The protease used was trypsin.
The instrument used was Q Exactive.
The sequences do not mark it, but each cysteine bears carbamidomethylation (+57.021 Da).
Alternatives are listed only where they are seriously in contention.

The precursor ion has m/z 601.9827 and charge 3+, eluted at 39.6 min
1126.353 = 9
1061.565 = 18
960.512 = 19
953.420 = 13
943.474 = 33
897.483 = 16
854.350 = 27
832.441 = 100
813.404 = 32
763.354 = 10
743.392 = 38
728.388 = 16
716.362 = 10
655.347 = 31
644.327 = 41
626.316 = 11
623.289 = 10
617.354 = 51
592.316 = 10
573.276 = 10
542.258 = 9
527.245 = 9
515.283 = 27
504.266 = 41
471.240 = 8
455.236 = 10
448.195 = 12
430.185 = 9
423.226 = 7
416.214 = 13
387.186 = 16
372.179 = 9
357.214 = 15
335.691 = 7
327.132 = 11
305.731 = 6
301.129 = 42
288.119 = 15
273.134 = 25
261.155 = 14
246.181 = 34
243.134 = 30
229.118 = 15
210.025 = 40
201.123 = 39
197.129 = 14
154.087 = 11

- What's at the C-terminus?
  K (lysine).

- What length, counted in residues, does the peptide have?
  Number of residues: 16.

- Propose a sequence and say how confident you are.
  {"VEKSEAVTQSQLEEVK": "almost certain, 99%"}

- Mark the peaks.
  y2 246.18 | y4 504.27 | y5 617.35 | y7 832.44 | y8 960.51 | y9 1061.57 | b2 229.12 | b3 357.21 | b6 644.33 | b7 743.39 | y6-17 728.39 | y8-17 943.47 | b6-18 626.32 | a2 201.12 | LE internal 243.13 | SEA internal 288.12 | LEE internal 372.18 | SEAV internal 387.19 | KSEA internal 416.21